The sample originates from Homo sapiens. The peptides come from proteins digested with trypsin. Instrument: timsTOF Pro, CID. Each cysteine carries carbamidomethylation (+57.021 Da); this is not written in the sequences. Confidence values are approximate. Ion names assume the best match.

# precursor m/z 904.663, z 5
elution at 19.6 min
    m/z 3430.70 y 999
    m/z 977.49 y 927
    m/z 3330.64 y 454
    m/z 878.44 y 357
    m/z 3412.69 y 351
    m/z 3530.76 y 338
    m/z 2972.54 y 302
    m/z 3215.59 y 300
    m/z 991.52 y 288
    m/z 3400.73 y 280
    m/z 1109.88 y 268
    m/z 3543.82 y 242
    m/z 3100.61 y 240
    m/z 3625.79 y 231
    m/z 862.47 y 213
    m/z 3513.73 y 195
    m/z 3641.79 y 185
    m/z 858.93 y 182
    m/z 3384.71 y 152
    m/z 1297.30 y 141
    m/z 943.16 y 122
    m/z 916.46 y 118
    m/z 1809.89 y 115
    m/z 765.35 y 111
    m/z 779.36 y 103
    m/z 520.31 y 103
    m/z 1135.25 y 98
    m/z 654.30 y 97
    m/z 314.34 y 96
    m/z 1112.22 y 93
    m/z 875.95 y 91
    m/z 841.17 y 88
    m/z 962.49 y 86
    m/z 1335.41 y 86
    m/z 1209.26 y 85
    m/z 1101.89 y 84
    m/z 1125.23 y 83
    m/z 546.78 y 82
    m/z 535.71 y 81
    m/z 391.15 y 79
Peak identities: no ion series assigned
Proposed sequence: no confident match